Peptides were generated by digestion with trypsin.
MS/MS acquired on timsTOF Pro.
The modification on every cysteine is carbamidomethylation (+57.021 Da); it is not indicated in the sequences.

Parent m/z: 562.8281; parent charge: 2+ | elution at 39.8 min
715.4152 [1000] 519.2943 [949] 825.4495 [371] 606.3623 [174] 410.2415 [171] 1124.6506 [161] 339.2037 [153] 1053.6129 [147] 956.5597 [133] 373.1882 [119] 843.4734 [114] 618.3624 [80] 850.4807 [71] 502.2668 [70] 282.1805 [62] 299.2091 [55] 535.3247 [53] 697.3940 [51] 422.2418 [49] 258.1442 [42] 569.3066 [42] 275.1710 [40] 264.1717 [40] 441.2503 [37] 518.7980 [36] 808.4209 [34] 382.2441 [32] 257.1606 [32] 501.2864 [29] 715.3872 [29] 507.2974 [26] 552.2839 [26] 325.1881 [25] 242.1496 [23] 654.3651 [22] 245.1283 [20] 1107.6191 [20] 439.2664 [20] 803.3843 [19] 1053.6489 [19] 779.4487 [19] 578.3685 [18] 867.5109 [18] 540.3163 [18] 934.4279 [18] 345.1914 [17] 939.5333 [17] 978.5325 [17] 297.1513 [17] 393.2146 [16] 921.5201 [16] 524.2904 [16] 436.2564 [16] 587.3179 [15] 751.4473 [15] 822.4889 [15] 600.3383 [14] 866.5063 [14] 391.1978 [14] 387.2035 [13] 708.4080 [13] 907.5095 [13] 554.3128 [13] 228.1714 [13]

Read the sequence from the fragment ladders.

The precursor, m/z 562.8281 with charge state 2+, has neutral mass 1123.642 Da.

y ladder, read from the C-terminal end, beginning with water plus a proton (19.018):
y2 275.1710: +256.1532 = possibly K + Q
y3 422.2418: +147.0708 = F
y4 519.2943: +97.0525 = P
y5 618.3624: +99.0681 = V
y6 715.4152: +97.0528 = P
y7 843.4734: +128.0582 = Q
y8 956.5597: +113.0863 = L/I
y9 1053.6129: +97.0532 = P
Spacing between the final y ion and MH+: 71.04 = A

Start at 1.007 (a proton) and follow the b series from the N-terminus:
b(n) 282.1805: +281.1732 = a gap that this step does not resolve
b(n) 410.2415: +128.0610 = Q
b(n) 507.2974: +97.0559 = P
b(n) 606.3623: +99.0649 = V
b(n) 850.4807: +244.1184 = possibly F + P, or L/I + M
b(n) 978.5325: +128.0518 = Q
Spacing between the final b ion and MH+ minus water: 128.11 = K

Answer: the peptide is APLQPVPFQK, with calculated mass 1123.639 Da. The steps do not tell L from I, so the letters chosen there are not shown by the ladders.

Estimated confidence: high
Marked peaks: 242.1496 = internal LQ, 245.1283 = internal PF, 257.1606 = y2-H2O, 258.1442 = y2-NH3, 264.1717 = b3-H2O, 275.1710 = y2, 282.1805 = b3, 325.1881 = internal QPV, 339.2037 = internal PLQ, 373.1882 = internal PFQ, 382.2441 = a4, 393.2146 = b4-NH3, 410.2415 = b4, 422.2418 = y3, 436.2564 = internal PLQP, 441.2503 = internal PVPF, 501.2864 = y4-H2O, 502.2668 = y4-NH3, 507.2974 = b5, 518.7980 = y9-NH3 2+, 519.2943 = y4, 535.3247 = internal PLQPV, 554.3128 = p-NH3 2+, 569.3066 = internal PVPFQ, 578.3685 = a6, 606.3623 = b6, 618.3624 = y5, 715.4152 = y6, 822.4889 = a8, 843.4734 = y7, 850.4807 = b8, 939.5333 = y8-NH3, 956.5597 = y8, 978.5325 = b9, 1053.6129 = y9, 1124.6506 = p